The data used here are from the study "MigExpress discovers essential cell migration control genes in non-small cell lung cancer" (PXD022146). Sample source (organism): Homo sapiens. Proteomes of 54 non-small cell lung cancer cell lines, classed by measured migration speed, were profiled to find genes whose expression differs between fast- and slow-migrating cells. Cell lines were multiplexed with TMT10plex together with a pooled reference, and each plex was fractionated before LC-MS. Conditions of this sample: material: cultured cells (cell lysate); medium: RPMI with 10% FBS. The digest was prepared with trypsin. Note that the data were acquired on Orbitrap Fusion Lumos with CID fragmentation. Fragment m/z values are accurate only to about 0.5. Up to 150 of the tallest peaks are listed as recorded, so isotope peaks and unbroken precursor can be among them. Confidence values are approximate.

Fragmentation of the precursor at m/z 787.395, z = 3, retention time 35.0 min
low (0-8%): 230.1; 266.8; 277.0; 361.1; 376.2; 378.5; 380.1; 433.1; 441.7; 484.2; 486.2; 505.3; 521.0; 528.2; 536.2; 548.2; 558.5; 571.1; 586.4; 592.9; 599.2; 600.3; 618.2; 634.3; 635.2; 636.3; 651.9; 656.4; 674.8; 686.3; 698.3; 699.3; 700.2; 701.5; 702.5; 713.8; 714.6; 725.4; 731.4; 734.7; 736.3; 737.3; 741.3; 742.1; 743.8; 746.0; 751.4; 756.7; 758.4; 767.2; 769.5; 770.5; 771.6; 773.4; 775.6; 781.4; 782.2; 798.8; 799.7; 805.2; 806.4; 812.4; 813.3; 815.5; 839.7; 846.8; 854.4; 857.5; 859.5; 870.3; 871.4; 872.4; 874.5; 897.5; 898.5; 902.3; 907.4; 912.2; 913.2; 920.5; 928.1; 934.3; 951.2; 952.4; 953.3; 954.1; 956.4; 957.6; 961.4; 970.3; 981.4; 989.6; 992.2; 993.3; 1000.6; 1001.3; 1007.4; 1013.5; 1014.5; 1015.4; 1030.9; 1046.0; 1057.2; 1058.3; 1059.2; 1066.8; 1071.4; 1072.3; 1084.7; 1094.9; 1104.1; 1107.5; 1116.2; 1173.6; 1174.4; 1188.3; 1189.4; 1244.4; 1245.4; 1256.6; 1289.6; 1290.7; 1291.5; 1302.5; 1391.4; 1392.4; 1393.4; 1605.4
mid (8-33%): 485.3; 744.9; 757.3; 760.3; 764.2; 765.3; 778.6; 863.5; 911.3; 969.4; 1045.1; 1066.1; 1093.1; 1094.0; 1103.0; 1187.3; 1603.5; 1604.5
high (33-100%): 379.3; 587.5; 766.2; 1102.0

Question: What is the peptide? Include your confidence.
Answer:
#1 (+229.16)-MC(+57.02)NEFFEGFPDK(+229.16)QPR - confident, 99%

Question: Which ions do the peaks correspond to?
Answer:
  361.1 b1
  379.3 y4 2+
  485.3 y6 2+
  587.5 y8 2+
  635.2 b3
  636.3 b3 M+1
  651.9 y9 2+
  744.9 b10 2+
  757.3 y4
  758.4 y4 M+1
  764.2 b4
  765.3 b4 M+1
  798.8 y11 2+
  863.5 y12 2+
  872.4 y5
  911.3 b5
  920.5 y13 2+
  952.4 y6-NH3
  953.3 y6-NH3 M+1
  969.4 y6
  970.3 y6 M+1
  1045.1 b13 2+
  1058.3 b6
  1093.1 b14 2+
  1173.6 y8
  1174.4 y8 M+1
  1187.3 b7
  1188.3 b7 M+1
  1244.4 b8
  1245.4 b8 M+1
  1391.4 b9
  1392.4 b9 M+1
  1603.5 b11
  1604.5 b11 M+1

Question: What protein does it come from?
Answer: Protein S100-A4 (S100A4, P26447), residues 85 to 99.

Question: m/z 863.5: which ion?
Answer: Assignment for m/z 863.5: y12 2+, i.e. the last 12 residues (EFFEGFPDKQPR), charge 2+.